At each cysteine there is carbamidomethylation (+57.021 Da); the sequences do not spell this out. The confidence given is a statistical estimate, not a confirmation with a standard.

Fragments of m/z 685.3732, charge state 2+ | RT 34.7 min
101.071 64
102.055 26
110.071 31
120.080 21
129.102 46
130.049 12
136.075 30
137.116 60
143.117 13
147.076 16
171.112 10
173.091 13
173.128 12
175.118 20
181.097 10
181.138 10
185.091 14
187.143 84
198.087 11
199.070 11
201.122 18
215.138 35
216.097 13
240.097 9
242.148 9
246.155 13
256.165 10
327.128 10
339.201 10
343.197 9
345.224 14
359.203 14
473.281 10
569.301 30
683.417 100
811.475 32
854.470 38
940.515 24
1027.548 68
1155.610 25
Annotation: y1 +R 175.118; y2 +A 246.155; y3 +V 345.224; y4 +Q 473.281; y6 +PL 683.417; y7 +Q 811.475; y8 +E 940.515; y9 +S 1027.548; y10 +Q 1155.610; b2 +TL 215.138; b3 +Q 343.197; y10-H2O^2+ 569.301; a2 187.143; internal VA-CO 143.117; internal VA 171.112; internal QS-H2O 198.087; internal QS 216.097; internal LQ 242.148; internal QPL 339.201; imm(Q) 101.071; imm(E) 102.055
Suggested sequence: TLQSEQPLQVAR
Probability: 0.99
Modified residues: none | Molecular formula: C58H100N18O20 | Monoisotopic mass: 1368.7361 Da | Organism: Homo sapiens | Measured neutral mass: 1368.732 Da

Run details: The sample was taken from Homo sapiens. Sample details: material: cell lysate; method: SILAC, Q Exactive; silac pair: MCF-10A vs MCF-7. MS2 fragmentation method: HCD.